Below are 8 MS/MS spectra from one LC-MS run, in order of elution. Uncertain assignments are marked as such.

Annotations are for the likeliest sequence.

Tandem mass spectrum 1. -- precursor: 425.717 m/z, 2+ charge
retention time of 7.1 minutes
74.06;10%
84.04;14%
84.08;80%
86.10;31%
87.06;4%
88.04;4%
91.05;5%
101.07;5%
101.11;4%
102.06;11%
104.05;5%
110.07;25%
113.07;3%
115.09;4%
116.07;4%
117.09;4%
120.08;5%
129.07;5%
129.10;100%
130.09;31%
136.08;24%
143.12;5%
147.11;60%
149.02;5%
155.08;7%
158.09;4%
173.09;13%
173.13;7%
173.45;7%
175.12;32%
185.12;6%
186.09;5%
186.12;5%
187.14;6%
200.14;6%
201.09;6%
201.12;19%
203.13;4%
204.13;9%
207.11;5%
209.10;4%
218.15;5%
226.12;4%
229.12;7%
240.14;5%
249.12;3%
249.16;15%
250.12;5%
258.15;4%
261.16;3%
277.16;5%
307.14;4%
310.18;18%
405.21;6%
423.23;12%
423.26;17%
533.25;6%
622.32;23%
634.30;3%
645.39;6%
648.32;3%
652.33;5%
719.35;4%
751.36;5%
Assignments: {"y1": 175.12, "y6": 622.32, "y7": 751.36, "b2": 229.12, "y1-17": 158.09, "a2": 201.12, "imm. T": 74.06, "imm. E-18": 84.04, "imm. E": 102.06}
Best match: VESSTTAR
ID confidence: speculative

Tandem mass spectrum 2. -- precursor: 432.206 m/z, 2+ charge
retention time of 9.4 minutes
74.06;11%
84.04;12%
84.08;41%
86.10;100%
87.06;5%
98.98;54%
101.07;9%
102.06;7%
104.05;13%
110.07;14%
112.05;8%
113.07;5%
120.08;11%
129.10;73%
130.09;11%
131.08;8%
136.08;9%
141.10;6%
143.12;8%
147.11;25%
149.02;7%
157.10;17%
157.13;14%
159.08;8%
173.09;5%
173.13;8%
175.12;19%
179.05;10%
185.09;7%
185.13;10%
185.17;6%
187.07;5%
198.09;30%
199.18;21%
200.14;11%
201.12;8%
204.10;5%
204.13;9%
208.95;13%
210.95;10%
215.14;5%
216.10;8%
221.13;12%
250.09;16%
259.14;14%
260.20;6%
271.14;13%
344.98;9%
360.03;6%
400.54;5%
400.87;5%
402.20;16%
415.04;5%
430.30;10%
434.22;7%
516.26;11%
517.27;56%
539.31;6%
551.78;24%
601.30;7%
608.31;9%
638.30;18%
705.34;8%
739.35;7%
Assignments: none made
Best match: none found

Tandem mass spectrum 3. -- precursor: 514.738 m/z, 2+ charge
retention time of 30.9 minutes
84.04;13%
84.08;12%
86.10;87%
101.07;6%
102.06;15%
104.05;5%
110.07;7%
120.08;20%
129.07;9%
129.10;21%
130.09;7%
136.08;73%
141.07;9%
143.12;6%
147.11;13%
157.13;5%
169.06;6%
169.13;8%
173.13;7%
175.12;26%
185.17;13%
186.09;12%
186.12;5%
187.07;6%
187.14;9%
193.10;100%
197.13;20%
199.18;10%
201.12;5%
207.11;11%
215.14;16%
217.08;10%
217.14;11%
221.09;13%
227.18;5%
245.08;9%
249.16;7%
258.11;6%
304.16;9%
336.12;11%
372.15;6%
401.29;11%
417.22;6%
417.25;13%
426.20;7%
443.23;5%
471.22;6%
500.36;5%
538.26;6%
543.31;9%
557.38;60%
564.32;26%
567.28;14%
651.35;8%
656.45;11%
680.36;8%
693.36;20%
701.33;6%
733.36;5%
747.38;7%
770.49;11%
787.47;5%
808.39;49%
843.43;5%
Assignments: {"y1": 175.12, "y2": 304.16, "y3": 417.25, "y4": 564.32, "y5": 693.36, "y6": 808.39, "b2": 221.09, "b3": 336.12, "a2": 193.10, "internal DE-28": 217.08, "internal DE": 245.08, "imm. E-18": 84.04, "imm. L/I": 86.10, "imm. E": 102.06, "imm. F": 120.08, "imm. Y": 136.08}
Best match: GYDEFIER
ID confidence: good

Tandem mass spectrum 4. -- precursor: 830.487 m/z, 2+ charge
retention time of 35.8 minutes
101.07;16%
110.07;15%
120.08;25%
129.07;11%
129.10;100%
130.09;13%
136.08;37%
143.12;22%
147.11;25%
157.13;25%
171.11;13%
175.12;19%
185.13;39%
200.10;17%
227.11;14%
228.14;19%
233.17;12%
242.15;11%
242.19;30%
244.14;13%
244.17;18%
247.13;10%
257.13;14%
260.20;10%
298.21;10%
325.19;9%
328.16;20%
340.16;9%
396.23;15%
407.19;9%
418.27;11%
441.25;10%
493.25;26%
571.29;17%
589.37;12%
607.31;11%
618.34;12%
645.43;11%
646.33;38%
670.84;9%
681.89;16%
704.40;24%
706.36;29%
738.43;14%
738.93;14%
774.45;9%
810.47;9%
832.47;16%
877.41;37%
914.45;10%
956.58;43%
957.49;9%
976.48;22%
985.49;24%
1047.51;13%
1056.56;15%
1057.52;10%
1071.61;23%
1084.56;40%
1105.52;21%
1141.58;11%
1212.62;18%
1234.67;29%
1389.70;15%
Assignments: {"y1": 147.11, "y2": 260.20, "y4": 418.27, "y6": 645.43, "y9": 956.58, "y10": 1071.61, "y11": 1234.67, "y12^2": 681.89, "y13^2": 738.43, "b2": 185.13, "b3": 298.21, "b5": 589.37, "b6": 704.40, "y1-18": 129.10, "y1-17": 130.09, "y2-18": 242.19, "a2": 157.13, "internal KYD": 407.19, "imm. Y": 136.08, "y13^2 M+1": 738.93}
Best match: IALKYDPVDKVSAIK
ID confidence: firm

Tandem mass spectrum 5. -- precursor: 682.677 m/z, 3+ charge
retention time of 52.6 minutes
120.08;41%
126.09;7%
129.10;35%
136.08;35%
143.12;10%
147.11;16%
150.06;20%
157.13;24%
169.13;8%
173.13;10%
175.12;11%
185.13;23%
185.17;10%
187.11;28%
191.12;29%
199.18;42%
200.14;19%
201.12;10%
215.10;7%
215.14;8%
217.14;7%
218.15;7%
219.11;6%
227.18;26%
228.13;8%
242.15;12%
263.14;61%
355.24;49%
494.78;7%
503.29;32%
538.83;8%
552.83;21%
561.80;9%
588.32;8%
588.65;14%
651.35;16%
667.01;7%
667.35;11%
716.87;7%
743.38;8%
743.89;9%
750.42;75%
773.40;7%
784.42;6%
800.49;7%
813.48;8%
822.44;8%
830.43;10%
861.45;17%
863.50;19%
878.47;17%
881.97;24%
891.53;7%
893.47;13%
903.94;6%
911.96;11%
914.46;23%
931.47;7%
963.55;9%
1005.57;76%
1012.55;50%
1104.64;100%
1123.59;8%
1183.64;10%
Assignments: none made
Best match: unidentified

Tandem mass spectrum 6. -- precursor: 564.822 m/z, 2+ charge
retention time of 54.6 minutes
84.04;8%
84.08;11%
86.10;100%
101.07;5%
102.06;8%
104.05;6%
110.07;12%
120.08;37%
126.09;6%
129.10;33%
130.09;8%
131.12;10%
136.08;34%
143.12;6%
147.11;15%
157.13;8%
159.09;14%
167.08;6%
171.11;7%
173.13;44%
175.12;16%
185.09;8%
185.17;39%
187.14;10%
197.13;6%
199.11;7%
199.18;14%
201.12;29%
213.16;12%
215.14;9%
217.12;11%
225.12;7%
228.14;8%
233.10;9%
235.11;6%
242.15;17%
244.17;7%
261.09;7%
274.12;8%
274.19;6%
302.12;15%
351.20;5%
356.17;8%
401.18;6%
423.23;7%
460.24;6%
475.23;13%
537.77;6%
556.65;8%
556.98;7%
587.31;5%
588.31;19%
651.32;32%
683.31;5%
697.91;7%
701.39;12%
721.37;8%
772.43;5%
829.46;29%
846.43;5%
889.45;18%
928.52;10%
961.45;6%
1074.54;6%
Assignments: {"y1": 175.12, "y2": 274.19, "y5": 588.31, "y6": 701.39, "y6^2": 351.20, "y9": 928.52, "b2": 201.12, "a2": 173.13, "internal GLG": 228.14, "imm. E-18": 84.04, "imm. L/I": 86.10, "imm. E": 102.06}
Best match: SLGLGINEAVR
ID confidence: tentative

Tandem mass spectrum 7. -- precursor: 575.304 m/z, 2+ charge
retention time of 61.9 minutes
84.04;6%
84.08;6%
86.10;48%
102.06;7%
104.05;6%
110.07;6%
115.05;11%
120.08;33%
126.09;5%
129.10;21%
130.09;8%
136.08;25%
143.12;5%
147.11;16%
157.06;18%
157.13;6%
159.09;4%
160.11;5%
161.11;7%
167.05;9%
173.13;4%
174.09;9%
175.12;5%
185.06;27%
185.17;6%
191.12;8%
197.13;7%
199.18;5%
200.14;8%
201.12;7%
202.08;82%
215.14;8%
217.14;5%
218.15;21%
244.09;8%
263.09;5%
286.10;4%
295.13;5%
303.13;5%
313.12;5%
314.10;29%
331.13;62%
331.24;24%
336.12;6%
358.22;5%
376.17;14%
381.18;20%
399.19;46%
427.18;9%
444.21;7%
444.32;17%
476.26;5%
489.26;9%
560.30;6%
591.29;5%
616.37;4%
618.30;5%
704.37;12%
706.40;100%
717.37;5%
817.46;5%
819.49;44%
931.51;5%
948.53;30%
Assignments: {"y1": 147.11, "y2": 218.15, "y3": 331.24, "y4": 444.32, "y6": 706.40, "y7": 819.49, "y8": 948.53, "b2": 202.08, "b3": 331.13, "b4": 444.21, "y1-18": 129.10, "y1-17": 130.09, "y2-18": 200.14, "y2-17": 201.12, "b2-17": 185.06, "b3-18": 313.12, "b3-17": 314.10, "b4-17": 427.18, "a2": 174.09, "a3": 303.13, "internal NE": 244.09, "internal MM": 263.09, "internal MLL": 358.22, "internal IMM": 376.17, "internal IMML": 489.26, "imm. E-18": 84.04, "imm. K-17": 84.08, "imm. L/I": 86.10, "imm. E": 102.06, "imm. M": 104.05}
Best match: SNEIMMLLAK
ID confidence: firm

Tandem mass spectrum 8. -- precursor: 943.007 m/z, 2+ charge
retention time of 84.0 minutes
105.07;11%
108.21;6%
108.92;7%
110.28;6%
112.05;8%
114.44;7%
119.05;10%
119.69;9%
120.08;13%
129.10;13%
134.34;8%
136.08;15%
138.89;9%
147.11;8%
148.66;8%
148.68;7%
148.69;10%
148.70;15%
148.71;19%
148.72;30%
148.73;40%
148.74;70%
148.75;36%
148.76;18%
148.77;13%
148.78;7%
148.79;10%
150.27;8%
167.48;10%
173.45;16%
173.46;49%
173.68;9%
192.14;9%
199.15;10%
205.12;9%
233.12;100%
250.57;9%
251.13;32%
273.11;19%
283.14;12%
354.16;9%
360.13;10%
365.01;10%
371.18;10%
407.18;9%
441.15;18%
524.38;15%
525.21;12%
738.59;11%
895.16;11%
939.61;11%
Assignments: none made
Best match: none found

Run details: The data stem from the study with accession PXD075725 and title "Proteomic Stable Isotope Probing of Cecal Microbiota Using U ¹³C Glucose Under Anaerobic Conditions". The peptides come from proteins digested with trypsin. MS/MS on Orbitrap Fusion Lumos, fragmentation by HCD.